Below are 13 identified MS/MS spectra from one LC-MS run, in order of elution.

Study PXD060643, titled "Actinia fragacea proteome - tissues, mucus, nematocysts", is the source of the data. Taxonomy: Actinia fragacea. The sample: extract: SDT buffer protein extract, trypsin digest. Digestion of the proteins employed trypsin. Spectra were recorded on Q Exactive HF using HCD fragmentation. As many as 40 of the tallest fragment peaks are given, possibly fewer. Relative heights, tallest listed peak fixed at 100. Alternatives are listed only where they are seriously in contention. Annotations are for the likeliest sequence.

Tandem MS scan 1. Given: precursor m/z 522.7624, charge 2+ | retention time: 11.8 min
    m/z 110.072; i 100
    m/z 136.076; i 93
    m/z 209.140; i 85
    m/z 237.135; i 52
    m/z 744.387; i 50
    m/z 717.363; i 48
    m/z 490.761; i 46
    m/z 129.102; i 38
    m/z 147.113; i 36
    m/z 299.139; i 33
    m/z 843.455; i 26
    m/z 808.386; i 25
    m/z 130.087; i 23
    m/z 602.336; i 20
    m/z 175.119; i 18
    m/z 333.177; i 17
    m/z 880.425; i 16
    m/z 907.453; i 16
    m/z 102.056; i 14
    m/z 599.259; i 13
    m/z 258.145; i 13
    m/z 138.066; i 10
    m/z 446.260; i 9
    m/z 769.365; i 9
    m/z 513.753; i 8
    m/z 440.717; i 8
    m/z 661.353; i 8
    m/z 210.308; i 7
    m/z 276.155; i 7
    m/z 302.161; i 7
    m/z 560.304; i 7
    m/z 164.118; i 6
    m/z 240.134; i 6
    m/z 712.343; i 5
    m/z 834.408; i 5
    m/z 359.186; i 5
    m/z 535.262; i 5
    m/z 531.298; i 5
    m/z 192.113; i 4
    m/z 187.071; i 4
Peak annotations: 147.11 [y1], 276.16 [y2], 333.18 [y3], 446.26 [y4], 560.30 [y5], 661.35 [y6], 808.39 [y7], 907.45 [y8], 237.14 [b2], 599.26 [b5], 712.34 [b6], 769.37 [b7], 129.10 [y1-H2O], 130.09 [y1-NH3], 258.15 [y2-H2O], 744.39 [y7-CH4SO], 843.46 [y8-CH4SO], 535.26 [b5-CH4SO], 834.41 [b8-CH4SO], 209.14 [a2], 490.76 [precursor-CH4SO^2+], 513.75 [precursor-H2O^2+], 187.07 [int GE], 102.06 [immonium E], 110.07 [immonium H]
Top hit: HVM(ox)TNLGEK
Match confidence: very high, 99%
Chemical formula: C43H73N13O15S
Calculated monoisotopic mass: 1043.5070 Da

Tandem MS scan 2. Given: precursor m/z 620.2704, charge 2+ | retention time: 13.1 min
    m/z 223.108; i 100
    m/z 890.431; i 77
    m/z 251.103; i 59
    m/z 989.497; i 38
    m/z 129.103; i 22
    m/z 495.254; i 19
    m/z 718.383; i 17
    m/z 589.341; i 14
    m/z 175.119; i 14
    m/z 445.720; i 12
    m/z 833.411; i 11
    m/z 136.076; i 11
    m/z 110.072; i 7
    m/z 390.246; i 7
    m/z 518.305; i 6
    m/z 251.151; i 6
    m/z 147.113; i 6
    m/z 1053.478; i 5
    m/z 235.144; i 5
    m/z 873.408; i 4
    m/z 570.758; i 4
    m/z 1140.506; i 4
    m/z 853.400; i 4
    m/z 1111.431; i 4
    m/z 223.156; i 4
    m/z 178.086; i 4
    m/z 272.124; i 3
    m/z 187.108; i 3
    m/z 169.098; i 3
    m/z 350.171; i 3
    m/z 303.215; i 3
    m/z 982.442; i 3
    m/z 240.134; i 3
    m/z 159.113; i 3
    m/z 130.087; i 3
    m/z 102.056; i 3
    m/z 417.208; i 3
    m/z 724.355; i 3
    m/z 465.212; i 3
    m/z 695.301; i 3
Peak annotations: 147.11 [y1], 465.21 [y4], 695.30 [y6], 1111.43 [y9], 129.10 [y1-H2O], 130.09 [y1-NH3], 102.06 [immonium E]
Top hit: KDDWTEC(cam)SAK
Match confidence: high, 90%
Chemical formula: C51H78N14O20S
Calculated monoisotopic mass: 1238.5238 Da

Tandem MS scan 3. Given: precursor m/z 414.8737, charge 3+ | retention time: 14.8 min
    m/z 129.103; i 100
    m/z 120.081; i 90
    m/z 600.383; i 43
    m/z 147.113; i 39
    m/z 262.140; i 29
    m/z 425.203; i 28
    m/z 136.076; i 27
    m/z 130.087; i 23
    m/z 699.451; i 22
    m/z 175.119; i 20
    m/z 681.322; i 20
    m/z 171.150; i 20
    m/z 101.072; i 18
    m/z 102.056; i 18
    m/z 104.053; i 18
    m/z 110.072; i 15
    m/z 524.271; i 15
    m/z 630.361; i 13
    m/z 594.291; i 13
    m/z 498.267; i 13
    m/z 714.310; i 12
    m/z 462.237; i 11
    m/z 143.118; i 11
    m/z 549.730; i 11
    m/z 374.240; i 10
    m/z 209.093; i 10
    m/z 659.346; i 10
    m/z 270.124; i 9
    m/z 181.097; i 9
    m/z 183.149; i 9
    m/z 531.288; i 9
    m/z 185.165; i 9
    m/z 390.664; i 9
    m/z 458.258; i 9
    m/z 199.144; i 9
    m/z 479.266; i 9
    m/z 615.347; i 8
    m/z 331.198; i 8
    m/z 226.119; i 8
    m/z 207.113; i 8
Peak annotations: 147.11 [y1], 262.14 [y2], 425.20 [y3], 524.27 [y4], 331.20 [b3], 462.24 [b4], 129.10 [y1-H2O], 130.09 [y1-NH3], 101.07 [immonium Q], 102.06 [immonium E], 104.05 [immonium M], 136.08 [immonium Y]
Top hit: KTTMQEVYDK
Match confidence: very high, 99%
Chemical formula: C53H87N13O19S
Calculated monoisotopic mass: 1241.5962 Da

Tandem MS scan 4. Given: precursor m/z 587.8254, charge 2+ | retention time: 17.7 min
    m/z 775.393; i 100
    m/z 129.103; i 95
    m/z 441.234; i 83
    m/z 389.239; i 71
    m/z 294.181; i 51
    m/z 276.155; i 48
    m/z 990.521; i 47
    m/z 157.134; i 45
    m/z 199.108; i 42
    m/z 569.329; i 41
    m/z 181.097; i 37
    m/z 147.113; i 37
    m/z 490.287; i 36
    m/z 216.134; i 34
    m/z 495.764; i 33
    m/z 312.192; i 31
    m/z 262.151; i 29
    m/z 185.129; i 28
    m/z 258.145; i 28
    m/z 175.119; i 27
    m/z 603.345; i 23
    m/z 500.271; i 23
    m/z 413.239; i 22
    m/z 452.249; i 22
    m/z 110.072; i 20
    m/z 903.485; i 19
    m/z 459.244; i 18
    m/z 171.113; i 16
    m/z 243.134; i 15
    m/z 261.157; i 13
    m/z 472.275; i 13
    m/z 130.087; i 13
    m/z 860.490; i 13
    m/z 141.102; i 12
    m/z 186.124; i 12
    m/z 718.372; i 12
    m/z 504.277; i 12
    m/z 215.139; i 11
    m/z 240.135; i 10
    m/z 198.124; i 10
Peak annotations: 175.12 [y1], 262.15 [y2], 504.28 [y4], 603.35 [y5], 718.37 [y6], 775.39 [y7], 903.49 [y8], 452.25 [y8^2+], 990.52 [y9], 495.76 [y9^2+], 185.13 [b2], 157.13 [a2]
Top hit: ALSKGDVLESR
Match confidence: very high, 99%
Chemical formula: C49H87N15O18
Calculated monoisotopic mass: 1173.6354 Da

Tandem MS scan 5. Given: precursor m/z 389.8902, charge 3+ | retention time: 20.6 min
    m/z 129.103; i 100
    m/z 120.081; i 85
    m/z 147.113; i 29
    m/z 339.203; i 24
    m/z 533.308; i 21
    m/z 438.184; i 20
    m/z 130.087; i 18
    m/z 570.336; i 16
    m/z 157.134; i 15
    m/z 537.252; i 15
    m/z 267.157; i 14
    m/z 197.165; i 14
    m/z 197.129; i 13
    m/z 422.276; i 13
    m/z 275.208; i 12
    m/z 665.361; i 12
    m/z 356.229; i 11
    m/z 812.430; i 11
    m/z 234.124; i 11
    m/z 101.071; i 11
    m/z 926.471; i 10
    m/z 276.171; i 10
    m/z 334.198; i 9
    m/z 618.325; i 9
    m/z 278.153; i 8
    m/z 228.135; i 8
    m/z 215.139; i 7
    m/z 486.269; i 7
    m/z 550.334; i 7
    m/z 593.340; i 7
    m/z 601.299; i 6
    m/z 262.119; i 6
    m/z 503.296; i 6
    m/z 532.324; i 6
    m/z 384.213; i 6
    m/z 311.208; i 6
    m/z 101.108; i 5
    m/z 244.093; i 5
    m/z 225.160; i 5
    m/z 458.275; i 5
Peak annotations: 147.11 [y1], 275.21 [y2], 422.28 [y3], 550.33 [y4], 665.36 [y5], 812.43 [y6], 926.47 [y7], 356.23 [b3], 503.30 [b4], 618.33 [b5], 129.10 [y1-H2O], 130.09 [y1-NH3], 532.32 [y4-H2O], 533.31 [y4-NH3], 267.16 [y4-NH3^2+], 225.16 [b2-NH3], 339.20 [b3-NH3], 486.27 [b4-NH3], 601.30 [b5-NH3], 101.11 [a1], 384.21 [precursor-NH3^3+], 228.14 [int IN], 234.12 [int NF-CO], 244.09 [int DQ], 262.12 [int NF], 276.17 [int FK], 101.07 [immonium Q], 120.08 [immonium F]
Top hit: KINFDQFKK
Match confidence: very high, 99%
Chemical formula: C55H86N14O14
Calculated monoisotopic mass: 1166.6448 Da

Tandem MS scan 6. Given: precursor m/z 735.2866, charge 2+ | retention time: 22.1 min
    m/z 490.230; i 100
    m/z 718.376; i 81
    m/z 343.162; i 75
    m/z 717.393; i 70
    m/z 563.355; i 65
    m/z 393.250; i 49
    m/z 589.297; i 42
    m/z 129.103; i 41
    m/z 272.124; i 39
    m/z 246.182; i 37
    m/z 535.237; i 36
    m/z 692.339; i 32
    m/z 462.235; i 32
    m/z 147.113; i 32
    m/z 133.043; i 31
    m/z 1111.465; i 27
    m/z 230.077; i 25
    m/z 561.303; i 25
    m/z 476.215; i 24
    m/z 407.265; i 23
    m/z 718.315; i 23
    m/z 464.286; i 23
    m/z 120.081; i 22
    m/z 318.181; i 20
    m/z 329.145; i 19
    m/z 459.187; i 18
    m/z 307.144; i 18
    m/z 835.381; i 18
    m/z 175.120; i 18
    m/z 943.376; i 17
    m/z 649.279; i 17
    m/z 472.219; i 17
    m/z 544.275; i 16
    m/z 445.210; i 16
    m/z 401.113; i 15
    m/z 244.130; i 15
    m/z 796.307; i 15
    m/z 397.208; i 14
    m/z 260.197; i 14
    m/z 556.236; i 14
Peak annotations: 147.11 [y1], 307.14 [y2], 535.24 [y4], 649.28 [y5], 835.38 [y7], 129.10 [y1-H2O], 401.11 [b3-H2O], 133.04 [immonium C(cam)]
Top hit: EEC(cam)SESVNPMC(cam)K
Match confidence: high, 90%
Chemical formula: C56H92N16O24S3
Calculated monoisotopic mass: 1468.5633 Da

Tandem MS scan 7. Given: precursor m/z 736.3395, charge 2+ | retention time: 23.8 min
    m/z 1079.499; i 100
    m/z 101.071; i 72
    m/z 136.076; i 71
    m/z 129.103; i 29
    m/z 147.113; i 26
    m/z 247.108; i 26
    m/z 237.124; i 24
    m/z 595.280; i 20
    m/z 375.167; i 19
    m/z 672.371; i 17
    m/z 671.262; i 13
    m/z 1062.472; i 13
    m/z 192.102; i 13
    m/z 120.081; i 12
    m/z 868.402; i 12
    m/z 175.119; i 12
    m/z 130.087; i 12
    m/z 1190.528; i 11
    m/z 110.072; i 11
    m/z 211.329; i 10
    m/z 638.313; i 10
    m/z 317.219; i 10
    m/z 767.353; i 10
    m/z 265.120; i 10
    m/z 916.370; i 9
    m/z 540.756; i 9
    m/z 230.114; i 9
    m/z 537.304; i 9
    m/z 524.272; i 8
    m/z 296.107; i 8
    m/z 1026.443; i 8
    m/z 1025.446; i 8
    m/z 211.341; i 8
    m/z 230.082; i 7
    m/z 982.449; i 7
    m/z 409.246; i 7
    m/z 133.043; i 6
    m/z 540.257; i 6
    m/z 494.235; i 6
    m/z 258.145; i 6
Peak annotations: 147.11 [y1], 409.25 [y3], 524.27 [y4], 638.31 [y5], 767.35 [y6], 868.40 [y7], 982.45 [y8], 1079.50 [y9], 540.26 [y9^2+], 265.12 [b2], 129.10 [y1-H2O], 130.09 [y1-NH3], 1062.47 [y9-NH3], 1190.53 [y10-NH3], 595.28 [y10-H2O^2+], 247.11 [b2-H2O], 375.17 [b3-H2O], 237.12 [a2], 230.11 [int TQ], 671.26 [int PNTEND], 101.07 [immonium Q], 136.08 [immonium Y]
Top hit: YTQPNTENDYVK
Match confidence: very high, 99%
Chemical formula: C64H94N16O24
Calculated monoisotopic mass: 1470.6627 Da

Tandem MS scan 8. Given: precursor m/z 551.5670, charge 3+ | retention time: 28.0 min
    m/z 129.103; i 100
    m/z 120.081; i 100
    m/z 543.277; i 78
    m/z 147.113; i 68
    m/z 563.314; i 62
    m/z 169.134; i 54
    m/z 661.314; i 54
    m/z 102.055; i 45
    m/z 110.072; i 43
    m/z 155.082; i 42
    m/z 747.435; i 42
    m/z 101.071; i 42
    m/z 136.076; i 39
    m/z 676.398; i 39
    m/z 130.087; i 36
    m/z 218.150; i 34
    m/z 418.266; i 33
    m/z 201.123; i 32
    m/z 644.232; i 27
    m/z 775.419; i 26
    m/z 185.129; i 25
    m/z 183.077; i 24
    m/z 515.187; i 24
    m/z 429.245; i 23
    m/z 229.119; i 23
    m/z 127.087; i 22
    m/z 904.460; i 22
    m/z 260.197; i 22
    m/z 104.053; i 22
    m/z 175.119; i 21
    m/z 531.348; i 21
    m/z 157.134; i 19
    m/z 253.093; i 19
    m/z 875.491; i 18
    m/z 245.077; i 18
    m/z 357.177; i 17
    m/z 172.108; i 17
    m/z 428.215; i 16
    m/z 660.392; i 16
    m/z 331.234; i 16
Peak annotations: 147.11 [y1], 661.31 [y6], 253.09 [b2], 515.19 [b4], 644.23 [b5], 129.10 [y1-H2O], 130.09 [y1-NH3], 101.07 [immonium Q], 102.06 [immonium E], 110.07 [immonium H], 120.08 [immonium F]
Top hit: HDDFENSFGAQEEK
Match confidence: high, 90%
Chemical formula: C70H97N19O28
Calculated monoisotopic mass: 1651.6750 Da

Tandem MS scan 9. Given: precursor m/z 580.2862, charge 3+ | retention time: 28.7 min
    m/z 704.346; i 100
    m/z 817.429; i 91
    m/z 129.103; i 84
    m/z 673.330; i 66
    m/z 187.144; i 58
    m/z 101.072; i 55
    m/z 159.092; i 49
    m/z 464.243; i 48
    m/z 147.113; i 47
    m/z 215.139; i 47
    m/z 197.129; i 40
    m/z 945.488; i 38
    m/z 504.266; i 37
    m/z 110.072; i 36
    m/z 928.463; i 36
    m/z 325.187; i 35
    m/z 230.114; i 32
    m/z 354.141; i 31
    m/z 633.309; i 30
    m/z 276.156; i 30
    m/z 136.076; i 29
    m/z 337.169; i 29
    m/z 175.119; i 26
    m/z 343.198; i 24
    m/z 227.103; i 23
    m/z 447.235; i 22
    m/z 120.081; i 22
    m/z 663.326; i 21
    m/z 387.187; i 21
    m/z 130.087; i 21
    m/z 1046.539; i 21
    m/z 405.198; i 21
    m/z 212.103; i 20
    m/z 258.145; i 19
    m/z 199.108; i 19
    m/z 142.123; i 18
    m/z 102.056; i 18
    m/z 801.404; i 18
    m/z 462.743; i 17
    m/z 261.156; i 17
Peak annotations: 147.11 [y1], 261.16 [y2], 447.24 [y3], 673.33 [y5], 337.17 [y5^2+], 354.14 [b3], 129.10 [y1-H2O], 130.09 [y1-NH3], 325.19 [int LNP], 102.06 [immonium E], 110.07 [immonium H], 159.09 [immonium W]
Top hit: TDHIKDELNPEWNK
Match confidence: high, 90%
Chemical formula: C76H115N21O26
Calculated monoisotopic mass: 1737.8322 Da

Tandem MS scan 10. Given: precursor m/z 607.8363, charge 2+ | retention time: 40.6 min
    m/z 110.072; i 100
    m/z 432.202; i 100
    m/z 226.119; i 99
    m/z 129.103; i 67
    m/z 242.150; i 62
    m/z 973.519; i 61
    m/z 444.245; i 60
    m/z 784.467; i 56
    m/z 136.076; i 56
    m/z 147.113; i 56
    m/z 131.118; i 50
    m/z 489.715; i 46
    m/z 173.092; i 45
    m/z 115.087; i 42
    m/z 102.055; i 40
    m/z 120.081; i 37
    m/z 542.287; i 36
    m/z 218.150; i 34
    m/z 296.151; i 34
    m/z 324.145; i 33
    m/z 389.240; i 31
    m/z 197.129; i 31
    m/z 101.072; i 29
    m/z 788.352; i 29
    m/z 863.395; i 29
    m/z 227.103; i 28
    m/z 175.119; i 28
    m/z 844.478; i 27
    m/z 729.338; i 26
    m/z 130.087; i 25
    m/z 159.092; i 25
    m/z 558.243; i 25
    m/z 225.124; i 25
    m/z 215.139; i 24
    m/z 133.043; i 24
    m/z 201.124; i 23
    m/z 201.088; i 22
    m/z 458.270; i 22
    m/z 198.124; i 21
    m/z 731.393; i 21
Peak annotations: 147.11 [y1], 389.24 [y3], 731.39 [y6], 844.48 [y7], 973.52 [y8], 242.15 [b2], 129.10 [y1-H2O], 130.09 [y1-NH3], 542.29 [y9-H2O^2+], 225.12 [b2-NH3], 101.07 [immonium Q], 102.06 [immonium E]
Top hit: IQELNEVLEK
Match confidence: very high, 99%
Chemical formula: C53H91N13O19
Calculated monoisotopic mass: 1213.6554 Da

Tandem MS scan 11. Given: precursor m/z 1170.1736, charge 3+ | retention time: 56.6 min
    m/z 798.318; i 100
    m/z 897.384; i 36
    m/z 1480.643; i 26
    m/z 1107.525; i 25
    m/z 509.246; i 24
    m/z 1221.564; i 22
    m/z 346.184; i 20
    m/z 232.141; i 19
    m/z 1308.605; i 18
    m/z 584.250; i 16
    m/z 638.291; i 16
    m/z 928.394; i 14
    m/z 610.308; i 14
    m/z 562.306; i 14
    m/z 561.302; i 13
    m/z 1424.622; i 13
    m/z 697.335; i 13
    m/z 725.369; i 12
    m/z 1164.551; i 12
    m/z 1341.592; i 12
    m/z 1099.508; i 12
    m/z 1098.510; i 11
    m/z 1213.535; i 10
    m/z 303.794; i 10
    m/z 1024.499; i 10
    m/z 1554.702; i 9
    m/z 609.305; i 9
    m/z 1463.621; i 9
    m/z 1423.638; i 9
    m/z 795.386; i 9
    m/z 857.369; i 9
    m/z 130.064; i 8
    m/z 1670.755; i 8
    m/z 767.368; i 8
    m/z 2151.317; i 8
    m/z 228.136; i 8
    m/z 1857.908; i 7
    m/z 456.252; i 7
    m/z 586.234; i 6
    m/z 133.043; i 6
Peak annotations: 232.14 [y2], 346.18 [y3], 509.25 [y4], 638.29 [y5], 798.32 [y6], 897.38 [y7], 1107.53 [y9], 1164.55 [y10], 1221.56 [y11], 1308.61 [y12], 1423.64 [y13], 1480.64 [y14], 584.25 [b5], 697.34 [b6], 857.37 [b7], 928.39 [b8], 1098.51 [b10], 1213.54 [b11], 1341.59 [b12], 1554.70 [b15], 1463.62 [y14-NH3], 133.04 [immonium C(cam)], 1099.51 [b10 isotope]
Top hit: IHDSMLC(cam)AGLDQGGVDAC(cam)QGDSGGPLVC(cam)EYNGR
Match confidence: very high, 99%
Chemical formula: C141H222N44O53S4
Calculated monoisotopic mass: 3507.4912 Da

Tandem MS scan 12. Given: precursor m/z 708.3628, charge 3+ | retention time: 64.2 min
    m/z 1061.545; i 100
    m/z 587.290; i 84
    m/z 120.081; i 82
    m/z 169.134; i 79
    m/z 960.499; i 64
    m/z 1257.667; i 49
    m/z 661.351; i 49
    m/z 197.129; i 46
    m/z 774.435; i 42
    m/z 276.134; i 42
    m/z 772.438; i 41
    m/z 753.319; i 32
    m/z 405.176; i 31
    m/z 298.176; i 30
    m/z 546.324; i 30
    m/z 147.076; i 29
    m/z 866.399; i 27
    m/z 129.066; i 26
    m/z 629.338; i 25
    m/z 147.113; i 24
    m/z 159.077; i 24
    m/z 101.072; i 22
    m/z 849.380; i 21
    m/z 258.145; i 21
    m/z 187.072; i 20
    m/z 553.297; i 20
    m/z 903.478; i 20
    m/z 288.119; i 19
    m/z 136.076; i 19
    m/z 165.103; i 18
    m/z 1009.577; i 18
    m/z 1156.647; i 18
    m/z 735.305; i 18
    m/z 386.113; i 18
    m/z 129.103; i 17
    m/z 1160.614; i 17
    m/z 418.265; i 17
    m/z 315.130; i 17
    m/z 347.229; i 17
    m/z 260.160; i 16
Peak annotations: 147.11 [y1], 347.23 [y3], 418.27 [y4], 546.32 [y5], 661.35 [y6], 774.44 [y7], 903.48 [y8], 960.50 [y9], 1061.55 [y10], 1160.61 [y11], 1257.67 [y12], 629.34 [y12^2+], 276.13 [b2], 405.18 [b3], 753.32 [b6], 866.40 [b7], 129.10 [y1-H2O], 735.31 [b6-H2O], 849.38 [b7-NH3], 159.08 [int TG], 169.13 [int PV-CO], 187.07 [int GE], 197.13 [int PV], 258.15 [int VTG], 288.12 [int TGE], 298.18 [int SLP], 315.13 [int DQA], 101.07 [immonium Q], 120.08 [immonium F]
Top hit: FQEFNSLPVTGELDQATVK
Match confidence: very high, 99%
Chemical formula: C95H147N23O32
Calculated monoisotopic mass: 2122.0582 Da

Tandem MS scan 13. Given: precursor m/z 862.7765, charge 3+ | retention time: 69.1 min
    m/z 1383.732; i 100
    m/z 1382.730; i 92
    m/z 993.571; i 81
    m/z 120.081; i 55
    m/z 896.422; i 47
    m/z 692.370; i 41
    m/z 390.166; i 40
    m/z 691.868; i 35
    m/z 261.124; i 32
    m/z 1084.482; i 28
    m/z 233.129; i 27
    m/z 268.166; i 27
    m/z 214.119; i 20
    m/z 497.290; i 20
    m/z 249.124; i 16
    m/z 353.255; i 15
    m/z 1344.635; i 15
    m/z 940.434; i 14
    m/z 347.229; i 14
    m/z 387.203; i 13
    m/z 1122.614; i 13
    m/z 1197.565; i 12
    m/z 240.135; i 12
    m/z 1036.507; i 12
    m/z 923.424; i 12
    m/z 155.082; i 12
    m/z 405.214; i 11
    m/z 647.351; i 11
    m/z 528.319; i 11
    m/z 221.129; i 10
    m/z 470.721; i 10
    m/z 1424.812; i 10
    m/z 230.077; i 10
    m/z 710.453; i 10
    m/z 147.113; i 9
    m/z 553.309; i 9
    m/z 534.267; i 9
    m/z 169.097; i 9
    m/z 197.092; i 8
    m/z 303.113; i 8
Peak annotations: 147.11 [y1], 347.23 [y3], 710.45 [y6], 993.57 [y9], 497.29 [y9^2+], 1122.61 [y10], 1382.73 [y12], 691.87 [y12^2+], 214.12 [b2], 197.09 [b2-NH3], 940.43 [b10-H2O], 390.17 [int PYE], 405.21 [int GVTF], 534.27 [int PGEHL], 647.35 [int PGEHLI], 120.08 [immonium F], 692.37 [y12^2+ isotope], 1383.73 [y12 isotope]
Top hit: VNDDGSLGVTFVPYEPGEHLISIK
Match confidence: high, 90%
Chemical formula: C117H180N28O38
Calculated monoisotopic mass: 2585.3013 Da